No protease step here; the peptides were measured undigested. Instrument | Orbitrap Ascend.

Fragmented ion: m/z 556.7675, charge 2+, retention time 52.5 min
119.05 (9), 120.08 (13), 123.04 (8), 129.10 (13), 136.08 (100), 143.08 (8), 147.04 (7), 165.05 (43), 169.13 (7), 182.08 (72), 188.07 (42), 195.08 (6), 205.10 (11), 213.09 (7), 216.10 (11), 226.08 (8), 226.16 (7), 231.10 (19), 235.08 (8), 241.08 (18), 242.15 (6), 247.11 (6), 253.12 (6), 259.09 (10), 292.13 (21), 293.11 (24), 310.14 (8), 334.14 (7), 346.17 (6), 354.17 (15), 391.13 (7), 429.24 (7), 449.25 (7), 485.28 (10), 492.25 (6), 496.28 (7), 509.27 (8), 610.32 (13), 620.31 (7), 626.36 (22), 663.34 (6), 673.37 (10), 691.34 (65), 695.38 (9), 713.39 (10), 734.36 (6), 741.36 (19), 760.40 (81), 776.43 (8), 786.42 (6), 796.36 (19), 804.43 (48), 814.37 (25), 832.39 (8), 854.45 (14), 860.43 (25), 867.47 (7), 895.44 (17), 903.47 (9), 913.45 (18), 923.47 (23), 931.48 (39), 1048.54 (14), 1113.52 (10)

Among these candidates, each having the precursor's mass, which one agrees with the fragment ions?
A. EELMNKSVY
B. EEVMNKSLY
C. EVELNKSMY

Choice A, EELMNKSVY. Matched b and y fragment ions: 8 for A, 4 for B and 3 for C.

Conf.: secure
Annotation:
Y immonium: 136.08
y1: 182.08
b7-H2O: 814.37
a2: 231.10
y6: 741.36
b8-H2O: 913.45
b2-H2O: 241.08
b3-H2O: 354.17
y7: 854.45
y5: 610.32
b2: 259.09
b7: 832.39
y4: 496.28
NKSV internal: 429.24
y8^2: 492.25